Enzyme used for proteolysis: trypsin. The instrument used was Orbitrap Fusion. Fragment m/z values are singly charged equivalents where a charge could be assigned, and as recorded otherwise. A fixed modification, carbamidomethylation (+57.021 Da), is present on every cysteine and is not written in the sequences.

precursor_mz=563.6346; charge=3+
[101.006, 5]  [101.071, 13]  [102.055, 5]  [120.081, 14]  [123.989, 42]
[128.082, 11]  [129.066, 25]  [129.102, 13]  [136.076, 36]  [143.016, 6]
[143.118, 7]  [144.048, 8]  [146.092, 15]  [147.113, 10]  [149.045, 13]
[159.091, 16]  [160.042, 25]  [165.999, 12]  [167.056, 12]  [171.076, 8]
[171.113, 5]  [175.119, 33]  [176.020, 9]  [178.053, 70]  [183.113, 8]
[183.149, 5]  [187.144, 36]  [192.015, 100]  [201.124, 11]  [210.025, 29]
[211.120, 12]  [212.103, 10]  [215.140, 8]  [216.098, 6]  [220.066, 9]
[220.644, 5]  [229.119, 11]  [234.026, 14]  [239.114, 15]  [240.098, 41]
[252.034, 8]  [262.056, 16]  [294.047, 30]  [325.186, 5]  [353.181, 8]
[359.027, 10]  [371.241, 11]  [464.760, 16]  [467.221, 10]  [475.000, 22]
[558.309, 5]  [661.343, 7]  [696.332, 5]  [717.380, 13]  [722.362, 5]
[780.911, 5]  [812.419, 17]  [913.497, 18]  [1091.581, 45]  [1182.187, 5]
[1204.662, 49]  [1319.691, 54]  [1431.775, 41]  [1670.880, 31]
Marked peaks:
- 175.119: y1 +R
- 371.241: y3 +PV
- 464.760: y7^2+
- 1091.581: y8 +Y
- 1204.662: y9 +L
- 1319.691: y10 +D
- 780.911: y12^2+ +QL
- 812.419: y6-NH3
- 239.114: b2-H2O
- 240.098: b2-NH3
- 353.181: b3-NH3
- 467.221: b4-H2O
- 101.071: a1
- 136.076: imm Y
Top hit: QQLDLYVCQR[Methyl]PVR
Probability: 0.85
PTMs: methylation on R10; Molecular formula: C73H121N23O21S; Monoisotopic mass: 1687.8828 Da; Error: -0.5 ppm; Cleavages seen: 7 of 12; Neutral mass: 1687.882 Da; Order not shown by the fragments: Q2-L3, V7-R10, P11-V12